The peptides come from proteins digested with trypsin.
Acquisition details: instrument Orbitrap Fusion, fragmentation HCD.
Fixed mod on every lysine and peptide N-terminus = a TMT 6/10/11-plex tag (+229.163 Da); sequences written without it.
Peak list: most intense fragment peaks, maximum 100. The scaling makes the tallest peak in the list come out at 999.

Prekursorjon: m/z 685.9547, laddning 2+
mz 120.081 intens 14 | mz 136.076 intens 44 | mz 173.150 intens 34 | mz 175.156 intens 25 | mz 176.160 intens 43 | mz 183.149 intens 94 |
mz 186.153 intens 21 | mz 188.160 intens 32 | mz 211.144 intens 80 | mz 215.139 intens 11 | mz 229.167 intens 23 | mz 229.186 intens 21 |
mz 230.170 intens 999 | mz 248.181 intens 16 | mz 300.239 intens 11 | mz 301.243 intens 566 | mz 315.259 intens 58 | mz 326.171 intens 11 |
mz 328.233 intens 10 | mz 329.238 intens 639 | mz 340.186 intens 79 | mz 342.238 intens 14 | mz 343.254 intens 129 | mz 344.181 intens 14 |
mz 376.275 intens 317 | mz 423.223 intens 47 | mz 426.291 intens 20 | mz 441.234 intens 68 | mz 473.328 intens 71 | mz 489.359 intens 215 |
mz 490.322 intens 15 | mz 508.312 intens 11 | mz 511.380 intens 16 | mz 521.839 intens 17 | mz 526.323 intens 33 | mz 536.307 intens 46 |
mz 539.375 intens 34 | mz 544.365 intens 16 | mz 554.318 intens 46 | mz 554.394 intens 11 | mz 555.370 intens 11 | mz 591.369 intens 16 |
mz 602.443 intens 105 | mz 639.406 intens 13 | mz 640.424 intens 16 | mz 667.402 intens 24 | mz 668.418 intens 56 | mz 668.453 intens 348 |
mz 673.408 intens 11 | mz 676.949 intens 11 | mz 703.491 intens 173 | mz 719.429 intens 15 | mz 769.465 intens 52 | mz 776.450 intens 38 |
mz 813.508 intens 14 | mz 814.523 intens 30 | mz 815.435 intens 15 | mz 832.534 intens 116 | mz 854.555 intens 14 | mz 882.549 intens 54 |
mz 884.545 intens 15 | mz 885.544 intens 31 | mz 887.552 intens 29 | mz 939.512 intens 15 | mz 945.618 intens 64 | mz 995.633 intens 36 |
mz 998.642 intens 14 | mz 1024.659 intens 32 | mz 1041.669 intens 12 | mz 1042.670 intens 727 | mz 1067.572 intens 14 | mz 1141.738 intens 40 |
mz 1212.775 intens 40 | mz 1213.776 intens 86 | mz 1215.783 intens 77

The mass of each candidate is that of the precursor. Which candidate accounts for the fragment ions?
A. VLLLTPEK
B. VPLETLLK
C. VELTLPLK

B: VPLETLLK.

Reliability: 99%
Annotation: y1 +K (376.275), y2 +L (489.359), y3 +L (602.443), y4 +T (703.491), y5 +E (832.534), y6 +L (945.618), y7 +P (1042.670), y7 2+ (521.839), b1 +V (329.238), b2 +P (426.291), b3 +L (539.375), b4 +E (668.418), b5 +T (769.465), b6 +L (882.549), b7 +L (995.633), y5-H2O (814.523), y7-H2O (1024.659), a1 (301.243), a3 (511.380), a4 (640.424), a6 (854.555), parent-H2O 2+ (676.949), PL-CO internal (183.149), PL internal (211.144), TL internal (215.139), LET-H2O internal (326.171), PLE internal (340.186), LET internal (344.181), PLET internal (441.234), PLETL internal (554.318), PLETLL internal (667.402), whole tag (230.170)